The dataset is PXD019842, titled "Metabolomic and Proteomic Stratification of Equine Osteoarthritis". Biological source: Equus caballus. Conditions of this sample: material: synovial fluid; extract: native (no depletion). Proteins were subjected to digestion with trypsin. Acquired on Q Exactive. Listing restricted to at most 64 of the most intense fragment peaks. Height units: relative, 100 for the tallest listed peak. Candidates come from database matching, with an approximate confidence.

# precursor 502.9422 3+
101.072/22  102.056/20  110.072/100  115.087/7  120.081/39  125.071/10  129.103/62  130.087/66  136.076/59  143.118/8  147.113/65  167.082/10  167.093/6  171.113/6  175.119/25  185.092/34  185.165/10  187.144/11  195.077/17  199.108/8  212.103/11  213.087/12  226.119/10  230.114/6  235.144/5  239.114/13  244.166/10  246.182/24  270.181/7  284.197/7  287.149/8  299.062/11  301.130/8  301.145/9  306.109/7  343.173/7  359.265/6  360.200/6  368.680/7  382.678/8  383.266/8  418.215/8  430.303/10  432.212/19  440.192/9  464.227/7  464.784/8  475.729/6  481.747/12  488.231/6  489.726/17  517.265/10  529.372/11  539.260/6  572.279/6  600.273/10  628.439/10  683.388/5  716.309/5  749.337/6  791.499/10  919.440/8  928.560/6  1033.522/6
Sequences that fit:
1. DPQTHHYVVALVK, 0.99
Elemental formula: C69H107N19O19
Theoretical neutral mass: 1505.7991 Da
Precursor mass error: +3.8 ppm
Share of listed intensity explained: 67%
Protein: Serotransferrin (TF, A0A5F5PPA5)
Location: 109-121
Measured neutral mass: 1505.805 Da
Fragment ions: 101.072: immonium Q, 110.072: immonium H, 129.103: y1-H2O, 130.087: y1-NH3, 136.076: immonium Y, 143.118: int(VA-CO), 147.113: y1, 171.113: int(VA), 185.092: a2, 195.077: b2-H2O, 212.103: int(QT-H2O), 213.087: b2, 226.119: int(PQ), 230.114: int(QT), 239.114: int(TH), 246.182: y2, 270.181: int(VVA), 284.197: int(VAL), 301.130: int(HY), 359.265: y3, 383.266: int(VVAL), 430.303: y4, 440.192: b7 2+, 464.227: int(PQTH), 464.784: y8 2+, 489.726: b8 2+, 529.372: y5, 539.260: b9 2+, 628.439: y6, 716.309: b6, 791.499: y7, 928.560: y8